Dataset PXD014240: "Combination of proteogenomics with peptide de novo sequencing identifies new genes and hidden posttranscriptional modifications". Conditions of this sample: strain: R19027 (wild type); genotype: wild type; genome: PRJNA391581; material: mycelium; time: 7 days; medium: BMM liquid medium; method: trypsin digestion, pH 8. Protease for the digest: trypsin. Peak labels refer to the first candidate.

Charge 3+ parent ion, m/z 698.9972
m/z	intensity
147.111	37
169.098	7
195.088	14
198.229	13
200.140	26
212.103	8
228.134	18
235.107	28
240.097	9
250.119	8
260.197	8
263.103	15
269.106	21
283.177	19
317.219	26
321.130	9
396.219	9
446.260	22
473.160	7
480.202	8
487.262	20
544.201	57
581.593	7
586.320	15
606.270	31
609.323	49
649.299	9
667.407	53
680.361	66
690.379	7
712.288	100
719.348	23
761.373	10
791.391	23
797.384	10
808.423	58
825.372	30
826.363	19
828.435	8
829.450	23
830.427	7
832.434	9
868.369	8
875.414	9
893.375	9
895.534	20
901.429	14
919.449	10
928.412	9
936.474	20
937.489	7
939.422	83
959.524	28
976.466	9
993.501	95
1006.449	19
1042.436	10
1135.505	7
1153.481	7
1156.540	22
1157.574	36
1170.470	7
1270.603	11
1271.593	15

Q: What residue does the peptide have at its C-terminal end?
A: K (lysine).

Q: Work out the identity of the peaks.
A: {"147.111": "y1+", "260.197": "y2+", "317.219": "y3+", "446.260": "y4+", "609.323": "y5+", "680.361": "y6+", "808.423": "y7+", "936.474": "y8+", "993.501": "y9+", "1270.603": "y11+", "269.106": "b2+", "473.160": "b4+", "544.201": "b5+", "321.130": "b6++", "712.288": "b7+", "825.372": "b8+", "939.422": "b9+", "791.391": "y7-NH3+", "919.449": "y8-NH3+", "976.466": "y9-NH3+", "719.348": "y13-NH3++", "480.202": "b5-CH4SO+", "761.373": "b8-CH4SO+", "875.414": "b9-CH4SO+", "797.384": "a8+", "169.098": "int. AP", "195.088": "int. HG", "200.140": "int. LN-CO", "228.134": "int. LN", "235.107": "int. AY"}

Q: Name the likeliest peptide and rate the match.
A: MHGM[Oxidation]APALNYGQQAYEGLK
ID confidence: fairly high

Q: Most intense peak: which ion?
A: The ion b7+ gives the peak at m/z 712.288; it corresponds to the first 7 residues (MHGMAPA), charge 1+.

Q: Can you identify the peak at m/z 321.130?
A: m/z 321.130 represents b6++, namely the first 6 residues (MHGMAP), charge 2+.